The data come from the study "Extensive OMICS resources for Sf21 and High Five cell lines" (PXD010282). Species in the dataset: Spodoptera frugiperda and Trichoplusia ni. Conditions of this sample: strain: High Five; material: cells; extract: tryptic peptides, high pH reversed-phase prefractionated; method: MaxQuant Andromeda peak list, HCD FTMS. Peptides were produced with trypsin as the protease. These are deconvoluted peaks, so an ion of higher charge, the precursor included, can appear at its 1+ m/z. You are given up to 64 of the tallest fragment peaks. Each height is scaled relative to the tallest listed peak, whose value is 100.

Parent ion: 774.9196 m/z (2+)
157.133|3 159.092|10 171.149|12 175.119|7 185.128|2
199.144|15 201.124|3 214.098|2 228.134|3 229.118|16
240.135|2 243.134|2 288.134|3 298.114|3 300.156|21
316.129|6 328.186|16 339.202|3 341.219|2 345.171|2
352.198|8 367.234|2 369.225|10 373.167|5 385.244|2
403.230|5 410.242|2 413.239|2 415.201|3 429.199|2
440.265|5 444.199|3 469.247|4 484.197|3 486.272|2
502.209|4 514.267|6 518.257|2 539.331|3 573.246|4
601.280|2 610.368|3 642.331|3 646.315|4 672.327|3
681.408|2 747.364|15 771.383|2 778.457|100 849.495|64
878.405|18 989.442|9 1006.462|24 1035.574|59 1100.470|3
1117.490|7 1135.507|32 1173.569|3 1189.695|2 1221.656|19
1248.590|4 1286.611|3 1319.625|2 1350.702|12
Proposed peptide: VVEWWAPAAVAPPR
Chance of being right: 0.99
Molecular formula: C75H109N19O17; Monoisotopic mass: 1547.8249 Da; Explained intensity: 68%; Bonds covered: 11 of 13; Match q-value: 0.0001; Protein's organism: Trichoplusia ni; Observed mass: 1547.825 Da
Ions assigned: 159.092 imm(W), 171.149 a2, 175.119 y1, 199.144 b2, 201.124 int. VE-CO, 229.118 int. VE, 240.135 int. APA, 288.134 int. EW-CO, 316.129 int. EW, 328.186 b3, 339.202 int. PAAV, 345.171 int. WW-CO, 352.198 y3-NH3, 369.225 y3, 373.167 int. WW, 410.242 int. PAAVA, 415.201 int. VEW, 440.265 y4, 484.197 int. EWW-H2O, 486.272 a4, 502.209 int. EWW, 514.267 b4, 539.331 y5, 573.246 int. EWWA, 601.280 int. VEWW, 610.368 y6, 681.408 y7, 771.383 b6, 778.457 y8, 849.495 y9, 1035.574 y10, 1221.656 y11, 1350.702 y12